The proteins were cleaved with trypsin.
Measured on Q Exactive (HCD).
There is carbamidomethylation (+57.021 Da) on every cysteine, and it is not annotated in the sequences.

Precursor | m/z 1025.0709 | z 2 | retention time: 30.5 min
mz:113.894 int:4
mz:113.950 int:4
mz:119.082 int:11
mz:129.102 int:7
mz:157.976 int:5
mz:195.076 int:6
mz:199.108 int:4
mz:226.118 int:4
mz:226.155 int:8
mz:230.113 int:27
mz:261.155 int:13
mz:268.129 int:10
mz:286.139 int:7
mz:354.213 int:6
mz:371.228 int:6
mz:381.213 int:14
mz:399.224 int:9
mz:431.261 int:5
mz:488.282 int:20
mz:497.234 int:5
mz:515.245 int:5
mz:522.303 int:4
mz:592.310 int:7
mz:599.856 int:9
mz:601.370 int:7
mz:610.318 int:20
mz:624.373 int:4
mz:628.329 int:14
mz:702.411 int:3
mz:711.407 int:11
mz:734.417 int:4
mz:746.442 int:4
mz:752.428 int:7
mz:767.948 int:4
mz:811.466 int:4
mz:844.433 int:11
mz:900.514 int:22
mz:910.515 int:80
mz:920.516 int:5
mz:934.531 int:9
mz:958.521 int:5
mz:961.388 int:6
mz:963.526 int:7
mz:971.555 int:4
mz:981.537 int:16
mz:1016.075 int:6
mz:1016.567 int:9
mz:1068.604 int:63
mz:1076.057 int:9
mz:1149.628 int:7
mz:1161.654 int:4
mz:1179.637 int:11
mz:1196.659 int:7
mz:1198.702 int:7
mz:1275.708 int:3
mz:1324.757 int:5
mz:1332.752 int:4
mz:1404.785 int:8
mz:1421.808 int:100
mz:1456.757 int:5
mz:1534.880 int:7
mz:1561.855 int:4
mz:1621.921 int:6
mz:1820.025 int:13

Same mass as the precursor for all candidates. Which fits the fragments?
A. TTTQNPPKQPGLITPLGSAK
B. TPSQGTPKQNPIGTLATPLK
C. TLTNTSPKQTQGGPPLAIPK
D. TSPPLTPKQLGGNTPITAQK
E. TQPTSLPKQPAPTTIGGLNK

Final answer: E, TQPTSLPKQPAPTTIGGLNK. How many b and y ions match? 0 for A, 2 for B, 0 for C, 1 for D and 24 for E.

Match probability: 0.99
Interpreted peaks: 1421.808 y14 | 910.515 y18 2+ | 1068.604 y11 | 230.113 b2 | 900.514 y9 | 488.282 y5 | 610.318 b6-H2O | 981.537 b9 | 628.329 b6 | 1820.025 y18 | 261.155 y2 | 711.407 y14 2+ | 1179.637 y12-NH3 | 268.129 PTS-H2O internal | 399.224 PTSL internal | 1404.785 y14-NH3 | 226.155 PK internal | 1149.628 b11 | 963.526 b9-H2O | 1534.880 y15 | 286.139 PTS internal | 601.370 y6 | 1196.659 y12 | 129.102 y1-H2O | 354.213 PKQ internal | 1621.921 y16 | 431.261 y4 | 1324.757 y13 | 515.245 b5 | 497.234 b5-H2O | 767.948 y15 2+ | 811.466 y16 2+ | 199.108 PT internal | 522.303 PKQPA internal | 624.373 PTSLPK internal | 226.118 QP internal | 1561.855 b15 | 971.555 y10 | 702.411 y7